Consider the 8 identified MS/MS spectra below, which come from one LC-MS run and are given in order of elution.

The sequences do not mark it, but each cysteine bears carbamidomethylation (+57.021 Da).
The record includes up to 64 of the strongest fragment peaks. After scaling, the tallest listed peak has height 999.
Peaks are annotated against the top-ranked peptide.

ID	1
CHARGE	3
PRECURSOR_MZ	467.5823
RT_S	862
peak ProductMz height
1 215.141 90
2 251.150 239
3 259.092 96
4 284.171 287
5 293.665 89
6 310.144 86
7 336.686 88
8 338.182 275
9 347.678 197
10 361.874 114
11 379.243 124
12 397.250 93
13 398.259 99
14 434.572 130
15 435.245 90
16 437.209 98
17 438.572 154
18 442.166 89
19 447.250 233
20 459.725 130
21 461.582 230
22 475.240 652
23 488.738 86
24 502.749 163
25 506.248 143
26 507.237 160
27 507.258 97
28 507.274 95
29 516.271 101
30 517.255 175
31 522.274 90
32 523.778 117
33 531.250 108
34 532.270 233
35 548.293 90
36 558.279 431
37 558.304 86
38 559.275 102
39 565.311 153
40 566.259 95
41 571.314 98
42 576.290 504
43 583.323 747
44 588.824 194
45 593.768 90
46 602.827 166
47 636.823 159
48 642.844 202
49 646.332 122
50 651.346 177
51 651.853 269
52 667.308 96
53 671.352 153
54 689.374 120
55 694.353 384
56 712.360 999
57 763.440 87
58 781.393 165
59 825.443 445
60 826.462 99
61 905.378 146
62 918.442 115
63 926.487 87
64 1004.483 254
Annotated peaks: 284.17 (y2 +HK), 397.25 (y3 +L), 583.32 (y5 +GE), 712.36 (y6 +E), 825.44 (y7 +L), 926.49 (y8 +T), 532.27 (y9²⁺ +H), 588.82 (y10²⁺ +I), 438.57 (y11³⁺ +H), 338.18 (b3 +SHI), 475.24 (b4 +H), 576.29 (b5 +T), 689.37 (b6 +L), 1004.48 (b9 +EGE), 502.75 (b9²⁺), 559.28 (b10²⁺ +L), 379.24 (y3-H2O), 565.31 (y5-H2O), 694.35 (y6-H2O), 347.68 (y6-H2O²⁺), 558.28 (b5-H2O), 671.35 (b6-H2O), 548.29 (a5), 461.58 (precursor-H2O³⁺), 251.15 (int HI)
Potential peptides:
* SHIHTLEGELHK: 0.99
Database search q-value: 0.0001

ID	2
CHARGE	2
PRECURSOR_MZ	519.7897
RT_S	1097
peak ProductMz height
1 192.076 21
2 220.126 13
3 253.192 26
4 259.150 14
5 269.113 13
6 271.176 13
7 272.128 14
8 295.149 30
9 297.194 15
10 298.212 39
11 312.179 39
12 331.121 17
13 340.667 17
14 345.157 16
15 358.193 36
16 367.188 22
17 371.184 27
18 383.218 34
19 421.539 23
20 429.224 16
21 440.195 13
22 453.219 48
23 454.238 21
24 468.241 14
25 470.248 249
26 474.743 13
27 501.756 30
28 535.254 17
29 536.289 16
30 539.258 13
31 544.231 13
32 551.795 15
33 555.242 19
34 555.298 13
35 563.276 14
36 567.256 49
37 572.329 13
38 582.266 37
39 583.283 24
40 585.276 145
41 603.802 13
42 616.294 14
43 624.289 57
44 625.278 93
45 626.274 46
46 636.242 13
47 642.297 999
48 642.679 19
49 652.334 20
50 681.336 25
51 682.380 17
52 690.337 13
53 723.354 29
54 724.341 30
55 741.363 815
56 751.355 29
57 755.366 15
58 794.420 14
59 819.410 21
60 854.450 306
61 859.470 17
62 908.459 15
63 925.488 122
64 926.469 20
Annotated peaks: 312.18 (y2 +HR), 383.22 (y3 +A), 470.25 (y4 +S), 585.28 (y5 +D), 642.30 (y6 +G), 741.36 (y7 +V), 371.18 (y7²⁺), 854.45 (y8 +L), 925.49 (y9 +A), 298.21 (b3 +LAL), 295.15 (y2-NH3), 453.22 (y4-NH3), 624.29 (y6-H2O), 723.35 (y7-H2O), 724.34 (y7-NH3), 908.46 (y9-NH3), 454.24 (y9-H2O²⁺)
Potential peptides:
* LALVGDSAHR: 0.99
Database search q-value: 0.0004

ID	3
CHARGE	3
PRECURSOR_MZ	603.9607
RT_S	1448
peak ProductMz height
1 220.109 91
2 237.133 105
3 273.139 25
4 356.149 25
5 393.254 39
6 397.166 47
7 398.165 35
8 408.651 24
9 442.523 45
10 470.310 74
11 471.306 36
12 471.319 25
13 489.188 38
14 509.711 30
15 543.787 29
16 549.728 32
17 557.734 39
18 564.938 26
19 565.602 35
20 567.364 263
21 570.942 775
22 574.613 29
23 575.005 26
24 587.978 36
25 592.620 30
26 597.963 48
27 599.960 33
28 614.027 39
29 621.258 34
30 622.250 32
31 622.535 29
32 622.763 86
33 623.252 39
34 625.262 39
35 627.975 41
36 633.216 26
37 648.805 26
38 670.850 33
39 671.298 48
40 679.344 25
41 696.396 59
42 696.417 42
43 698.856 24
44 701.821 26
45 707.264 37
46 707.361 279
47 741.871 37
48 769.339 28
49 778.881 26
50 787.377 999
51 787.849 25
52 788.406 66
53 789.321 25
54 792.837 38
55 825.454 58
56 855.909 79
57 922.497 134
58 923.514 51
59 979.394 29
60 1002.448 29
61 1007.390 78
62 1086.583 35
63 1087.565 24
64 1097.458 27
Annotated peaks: 470.31 (y4), 567.36 (y5 +P), 696.40 (y6 +E), 825.45 (y7 +E), 922.50 (y8 +P), 707.36 (y12²⁺), 787.38 (y13²⁺ +C), 855.91 (y14²⁺ +H), 570.94 (y14³⁺), 237.13 (b2 +VH), 397.17 (b3 +C), 557.73 (b9²⁺), 622.25 (b10²⁺ +E), 698.86 (y12-NH3²⁺), 1097.46 (b9-NH3), 597.96 (precursor-H2O³⁺), 489.19 (int CGDR)
Potential peptides:
* VHCGDRYPEEPPVVR: 0.99
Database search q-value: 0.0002

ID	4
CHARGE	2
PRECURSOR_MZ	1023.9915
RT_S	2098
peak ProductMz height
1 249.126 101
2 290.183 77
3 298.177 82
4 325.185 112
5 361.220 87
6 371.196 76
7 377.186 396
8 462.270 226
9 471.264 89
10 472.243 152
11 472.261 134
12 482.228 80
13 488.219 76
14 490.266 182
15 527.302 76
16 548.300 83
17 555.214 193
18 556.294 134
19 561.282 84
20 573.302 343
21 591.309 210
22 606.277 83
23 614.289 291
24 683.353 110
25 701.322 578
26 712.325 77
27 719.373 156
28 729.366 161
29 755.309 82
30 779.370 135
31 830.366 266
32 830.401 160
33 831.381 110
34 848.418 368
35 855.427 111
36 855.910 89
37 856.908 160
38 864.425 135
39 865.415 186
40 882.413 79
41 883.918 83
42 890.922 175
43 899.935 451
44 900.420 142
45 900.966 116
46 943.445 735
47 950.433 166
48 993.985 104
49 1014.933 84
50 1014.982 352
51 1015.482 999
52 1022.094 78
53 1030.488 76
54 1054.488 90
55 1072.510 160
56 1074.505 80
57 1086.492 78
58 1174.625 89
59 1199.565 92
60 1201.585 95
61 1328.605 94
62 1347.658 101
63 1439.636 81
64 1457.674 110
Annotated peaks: 614.29 (y5), 701.32 (y6 +S), 830.37 (y7 +E), 943.45 (y8 +L), 1199.57 (y10 +QQ), 1328.61 (y11 +E), 779.37 (y13²⁺ +TQ), 864.43 (y15²⁺ +GL), 899.94 (y16²⁺ +A), 249.13 (b2 +TF), 377.19 (b4 +AG), 490.27 (b5 +L), 591.31 (b6 +T), 719.37 (b7 +Q), 848.42 (b8 +E), 482.23 (y4-H2O), 1054.49 (y9-NH3), 1439.64 (y12-NH3), 855.91 (y15-NH3²⁺), 890.92 (y16-H2O²⁺), 472.26 (b5-H2O), 573.30 (b6-H2O), 830.40 (b8-H2O), 831.38 (b8-NH3), 462.27 (a5), 1014.98 (precursor-H2O²⁺), 1015.48 (precursor-NH3²⁺), 371.20 (int QLE), 472.24 (int LTQE)
Potential peptides:
* TFAGLTQEQQLESNSHEK: 0.99
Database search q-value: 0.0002

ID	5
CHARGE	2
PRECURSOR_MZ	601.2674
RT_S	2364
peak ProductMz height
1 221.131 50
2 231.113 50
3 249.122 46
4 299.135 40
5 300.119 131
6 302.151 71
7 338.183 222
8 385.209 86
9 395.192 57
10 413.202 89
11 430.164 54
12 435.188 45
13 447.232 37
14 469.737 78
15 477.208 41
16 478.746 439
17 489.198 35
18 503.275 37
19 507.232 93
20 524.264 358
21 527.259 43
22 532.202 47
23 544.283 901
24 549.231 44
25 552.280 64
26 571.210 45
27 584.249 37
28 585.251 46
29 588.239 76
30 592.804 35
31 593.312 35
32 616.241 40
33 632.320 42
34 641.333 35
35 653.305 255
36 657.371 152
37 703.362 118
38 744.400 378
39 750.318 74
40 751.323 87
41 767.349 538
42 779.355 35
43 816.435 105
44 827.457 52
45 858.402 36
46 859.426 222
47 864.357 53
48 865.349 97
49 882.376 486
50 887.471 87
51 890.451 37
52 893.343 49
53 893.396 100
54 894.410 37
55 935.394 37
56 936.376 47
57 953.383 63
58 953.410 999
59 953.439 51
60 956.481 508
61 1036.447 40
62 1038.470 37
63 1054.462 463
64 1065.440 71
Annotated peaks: 338.18 (y2 +YR), 524.26 (y3 +W), 653.31 (y4 +E), 767.35 (y5 +N), 882.38 (y6 +D), 953.41 (y7 +A), 477.21 (y7²⁺), 1054.46 (y8 +T), 249.12 (b2 +FT), 435.19 (b4 +AD), 549.23 (b5 +N), 864.36 (b7 +EW), 507.23 (y3-NH3), 750.32 (y5-NH3), 865.35 (y6-NH3), 935.39 (y7-H2O), 1036.45 (y8-H2O), 231.11 (b2-H2O), 302.15 (b3-H2O), 532.20 (b5-NH3), 221.13 (a2)
Potential peptides:
* FTADNEWYR: 0.99
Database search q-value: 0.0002

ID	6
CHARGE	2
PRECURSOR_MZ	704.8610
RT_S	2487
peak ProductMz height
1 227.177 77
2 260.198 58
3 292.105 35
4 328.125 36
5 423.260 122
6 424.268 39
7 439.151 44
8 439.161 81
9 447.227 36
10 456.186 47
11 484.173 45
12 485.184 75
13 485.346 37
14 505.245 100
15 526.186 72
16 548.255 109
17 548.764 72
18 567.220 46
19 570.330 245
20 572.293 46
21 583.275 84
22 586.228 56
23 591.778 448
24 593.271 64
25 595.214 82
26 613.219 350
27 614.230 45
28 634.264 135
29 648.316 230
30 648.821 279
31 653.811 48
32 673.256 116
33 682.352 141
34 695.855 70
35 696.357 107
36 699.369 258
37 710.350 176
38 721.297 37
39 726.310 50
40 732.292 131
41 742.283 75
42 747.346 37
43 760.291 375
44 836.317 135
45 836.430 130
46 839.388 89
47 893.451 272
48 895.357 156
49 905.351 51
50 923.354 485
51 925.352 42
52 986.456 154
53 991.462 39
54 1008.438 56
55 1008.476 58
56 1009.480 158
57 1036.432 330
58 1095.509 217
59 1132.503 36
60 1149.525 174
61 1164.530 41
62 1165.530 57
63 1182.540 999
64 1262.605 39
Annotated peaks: 260.20 (y2 +IK), 423.26 (y3 +Y), 570.33 (y4 +F), 699.37 (y5 +E), 836.43 (y6 +H), 893.45 (y7 +G), 447.23 (y7²⁺), 1008.48 (y8 +D), 1095.51 (y9 +S), 548.26 (y9²⁺), 1182.54 (y10 +S), 591.78 (y10²⁺), 648.32 (y11²⁺ +I), 227.18 (b2 +LI), 710.35 (b7), 839.39 (b8 +E), 986.46 (b9 +F), 1149.53 (b10 +Y), 1262.61 (b11 +I), 682.35 (y5-NH3), 991.46 (y8-NH3), 1164.53 (y10-H2O), 695.86 (precursor-H2O²⁺), 648.82 (y11²⁺ iso1), 696.36 (precursor-H2O²⁺ iso1), 1165.53 (y10-H2O iso1)
Potential peptides:
* LISSDGHEFYIK: 0.99
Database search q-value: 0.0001

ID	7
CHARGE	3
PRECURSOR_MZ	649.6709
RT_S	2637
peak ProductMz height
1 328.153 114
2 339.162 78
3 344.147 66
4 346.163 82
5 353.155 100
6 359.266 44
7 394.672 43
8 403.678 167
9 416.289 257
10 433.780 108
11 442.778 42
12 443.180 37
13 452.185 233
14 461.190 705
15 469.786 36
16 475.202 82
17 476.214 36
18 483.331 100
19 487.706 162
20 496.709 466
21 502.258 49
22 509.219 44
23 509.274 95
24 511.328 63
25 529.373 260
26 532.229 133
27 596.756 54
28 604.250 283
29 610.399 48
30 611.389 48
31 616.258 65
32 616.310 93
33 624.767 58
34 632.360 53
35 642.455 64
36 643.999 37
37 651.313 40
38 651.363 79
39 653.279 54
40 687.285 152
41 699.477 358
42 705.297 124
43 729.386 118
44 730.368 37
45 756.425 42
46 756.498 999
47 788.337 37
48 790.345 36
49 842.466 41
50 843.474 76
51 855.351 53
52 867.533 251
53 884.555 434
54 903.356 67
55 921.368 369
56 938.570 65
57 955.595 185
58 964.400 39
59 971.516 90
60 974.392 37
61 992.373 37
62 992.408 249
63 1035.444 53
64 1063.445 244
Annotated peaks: 359.27 (y3 +LVK), 416.29 (y4 +G), 529.37 (y5 +L), 642.46 (y6 +L), 699.48 (y7 +G), 756.50 (y8 +G), 884.56 (y9 +Q), 442.78 (y9²⁺), 955.60 (y10 +A), 346.16 (b3 +HAH), 475.20 (b4 +E), 604.25 (b5 +E), 705.30 (b6 +T), 353.16 (b6²⁺), 403.68 (b7²⁺ +T), 921.37 (b8 +D), 461.19 (b8²⁺), 992.41 (b9 +A), 496.71 (b9²⁺), 1063.45 (b10 +A), 532.23 (b10²⁺), 624.77 (b12²⁺ +QG), 653.28 (b13²⁺ +G), 867.53 (y9-NH3), 938.57 (y10-NH3), 469.79 (y10-NH3²⁺), 328.15 (b3-H2O), 687.29 (b6-H2O), 344.15 (b6-H2O²⁺), 788.34 (b7-H2O), 394.67 (b7-H2O²⁺), 903.36 (b8-H2O), 452.19 (b8-H2O²⁺), 974.39 (b9-H2O), 487.71 (b9-H2O²⁺), 616.26 (b12-NH3²⁺), 644.00 (precursor-NH3³⁺)
Potential peptides:
* HAHEETTDAAQGGLLGLVK: 0.99
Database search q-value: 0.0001
Protein match: MPN domain-containing protein (BJG266_LOCUS6521, A0A818V788)

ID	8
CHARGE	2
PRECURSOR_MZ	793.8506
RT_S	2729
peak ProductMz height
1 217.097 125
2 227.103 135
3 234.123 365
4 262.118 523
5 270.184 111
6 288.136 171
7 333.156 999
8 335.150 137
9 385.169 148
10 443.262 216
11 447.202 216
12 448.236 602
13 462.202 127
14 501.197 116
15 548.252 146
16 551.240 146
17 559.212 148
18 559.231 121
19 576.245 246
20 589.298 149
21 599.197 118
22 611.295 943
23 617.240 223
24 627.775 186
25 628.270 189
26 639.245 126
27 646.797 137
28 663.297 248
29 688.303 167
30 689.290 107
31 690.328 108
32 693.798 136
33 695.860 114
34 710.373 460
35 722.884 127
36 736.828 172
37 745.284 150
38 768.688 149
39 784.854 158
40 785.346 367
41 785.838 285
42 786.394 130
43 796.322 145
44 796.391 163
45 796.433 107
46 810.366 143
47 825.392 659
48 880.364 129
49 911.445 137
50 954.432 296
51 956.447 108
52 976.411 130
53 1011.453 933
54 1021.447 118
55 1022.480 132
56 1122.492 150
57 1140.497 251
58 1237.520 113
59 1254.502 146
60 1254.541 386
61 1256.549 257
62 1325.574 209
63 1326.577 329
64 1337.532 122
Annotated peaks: 335.15 (y2 +CR), 448.24 (y3 +L), 611.30 (y4 +Y), 710.37 (y5 +V), 825.39 (y6 +D), 1254.54 (y10), 627.78 (y10²⁺), 1325.57 (y11 +A), 663.30 (y11²⁺), 736.83 (y12²⁺ +F), 262.12 (b2 +NF), 333.16 (b3 +A), 976.41 (b9), 1122.49 (y9-NH3), 1237.52 (y10-NH3), 559.21 (b5-H2O), 745.28 (b7-NH3), 234.12 (a2), 784.85 (precursor-H2O²⁺), 785.35 (precursor-NH3²⁺), 1326.58 (y11 iso1)
Potential peptides:
* NFADEGQDVYLCR: 0.99
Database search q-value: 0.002

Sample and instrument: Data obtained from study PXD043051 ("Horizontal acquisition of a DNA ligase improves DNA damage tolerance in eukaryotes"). Sample origin: Adineta vaga. Enzymatic digestion was performed using trypsin. The measurements were made on timsTOF Pro.